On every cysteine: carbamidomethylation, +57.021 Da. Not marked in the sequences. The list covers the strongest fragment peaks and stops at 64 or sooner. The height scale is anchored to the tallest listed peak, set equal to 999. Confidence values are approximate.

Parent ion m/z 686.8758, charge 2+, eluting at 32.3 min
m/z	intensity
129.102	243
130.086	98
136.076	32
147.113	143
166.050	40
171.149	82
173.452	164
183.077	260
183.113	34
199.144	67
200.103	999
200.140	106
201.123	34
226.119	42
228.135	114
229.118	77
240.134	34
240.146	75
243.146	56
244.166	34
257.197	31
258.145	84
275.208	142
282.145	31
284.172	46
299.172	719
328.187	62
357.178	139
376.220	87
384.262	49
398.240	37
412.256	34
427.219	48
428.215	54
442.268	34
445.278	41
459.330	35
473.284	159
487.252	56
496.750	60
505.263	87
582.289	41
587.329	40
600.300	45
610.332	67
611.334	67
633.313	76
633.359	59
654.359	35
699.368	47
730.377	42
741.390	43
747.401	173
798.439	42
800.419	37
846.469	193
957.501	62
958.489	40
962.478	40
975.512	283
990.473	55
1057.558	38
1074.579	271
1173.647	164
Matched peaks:
mz,ion
147.113,y1
376.220,y3
505.263,y4
633.359,y5
747.401,y6
846.469,y7
975.512,y8
1074.579,y9
1173.647,y10
587.329,y10^2
200.103,b2
299.172,b3
398.240,b4
129.102,y1-18
130.086,y1-17
258.145,y2-17
487.252,y4-18
730.377,y6-17
957.501,y8-18
958.489,y8-17
1057.558,y9-17
183.077,b2-17
282.145,b3-17
171.149,internal VV-28
199.144,internal VV
200.140,internal QV-28
201.123,internal VE-28
228.135,internal QV
229.118,internal VE
243.146,internal NK
328.187,internal VVE
Top candidate: AQVVEVNKETQK [confident]
Mods: none | Elemental formula: C58H101N17O21 | Error: +0.9 ppm | Intensity explained: 71% | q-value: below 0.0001 | Stretches of unproven order: A1-Q2, T10-Q11

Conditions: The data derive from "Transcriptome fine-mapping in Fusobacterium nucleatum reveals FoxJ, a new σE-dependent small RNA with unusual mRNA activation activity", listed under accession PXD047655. Biological source: Fusobacterium nucleatum subsp. nucleatum ATCC 23726. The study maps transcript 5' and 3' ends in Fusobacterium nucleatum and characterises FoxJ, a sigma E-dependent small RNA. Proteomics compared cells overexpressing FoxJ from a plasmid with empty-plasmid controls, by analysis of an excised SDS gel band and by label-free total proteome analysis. Protease for the digest: trypsin. How were the spectra acquired? On Orbitrap Fusion, using HCD.